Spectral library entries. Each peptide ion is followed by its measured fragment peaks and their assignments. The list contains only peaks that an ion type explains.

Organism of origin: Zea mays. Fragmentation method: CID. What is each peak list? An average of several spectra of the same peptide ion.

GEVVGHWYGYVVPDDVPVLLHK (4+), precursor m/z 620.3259
284.167 11 y2
328.108 31 internal-PDD
353.728 13 y6^2
510.333 15 y4
560.348 11 internal-PVLLH
566.813 46 y10^2
579.279 11 b6
609.399 13 y5
616.346 11 y11^2
624.287 7 b11^2
706.451 100 y6
737.366 8 a7
765.357 11 b7
805.521 10 y7
920.544 14 y8
985.439 18 b9
1035.568 17 y9
1132.623 38 y10
1148.503 17 b10
Probability correct: 99%

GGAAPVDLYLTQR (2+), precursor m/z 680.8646
186.087 5 b3
257.118 10 b4
312.150 12 internal-PVD
326.178 4 a5
354.171 5 b5
404.218 11 y3
425.229 9 internal-PVDL
517.300 26 y4
543.794 5 y9-H2O^2
552.798 77 y9^2
588.287 6 internal-PVDLY
588.318 10 y10^2
663.343 4 b8-H2O
701.375 3 internal-PVDLYL
793.449 28 y6
844.397 3 b9
908.470 62 y7
1007.539 25 y8
1104.587 100 y9
1175.629 4 y10
Probability correct: 99%